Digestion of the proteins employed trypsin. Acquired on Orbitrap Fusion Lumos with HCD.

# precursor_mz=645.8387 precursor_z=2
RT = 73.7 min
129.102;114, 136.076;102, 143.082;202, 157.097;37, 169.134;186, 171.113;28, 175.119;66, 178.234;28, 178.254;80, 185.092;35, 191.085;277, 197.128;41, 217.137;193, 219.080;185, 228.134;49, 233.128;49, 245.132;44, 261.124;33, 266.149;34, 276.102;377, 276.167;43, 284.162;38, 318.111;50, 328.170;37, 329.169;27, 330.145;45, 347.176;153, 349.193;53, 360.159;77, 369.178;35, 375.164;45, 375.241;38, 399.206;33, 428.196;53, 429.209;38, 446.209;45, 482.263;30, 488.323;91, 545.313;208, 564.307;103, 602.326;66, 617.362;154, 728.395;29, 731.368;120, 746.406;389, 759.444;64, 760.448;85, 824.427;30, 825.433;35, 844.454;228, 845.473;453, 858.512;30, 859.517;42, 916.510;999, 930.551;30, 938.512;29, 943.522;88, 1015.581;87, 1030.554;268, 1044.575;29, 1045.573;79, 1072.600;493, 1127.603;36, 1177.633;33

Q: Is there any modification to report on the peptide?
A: No reportable modification.

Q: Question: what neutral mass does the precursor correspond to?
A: 1289.663 Da = 2 × (m/z − 1.00728).

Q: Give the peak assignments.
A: 129.102 is GV-CO internal, 157.097 is GV internal, 171.113 is VA internal, 175.119 is y1, 191.085 is a2, 219.080 is b2, 228.134 is GVA internal, 276.102 is b3, 276.167 is y2, 428.196 is b5-H2O, 446.209 is b5, 488.323 is y4, 602.326 is y11++, 617.362 is y5, 728.395 is y6-H2O, 746.406 is y6, 845.473 is y7, 916.510 is y8, 1015.581 is y9, 1072.600 is y10

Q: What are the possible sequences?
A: SMGVAVEELVTR [firm, 99%]
Probably co-isolated: IMDAVTIPVMAK [z=2] - 245.132 is b2, 349.193 is y3, 360.159 is b3, 545.313 is y5, 759.444 is y7, 858.512 is y8, 1044.575 is y10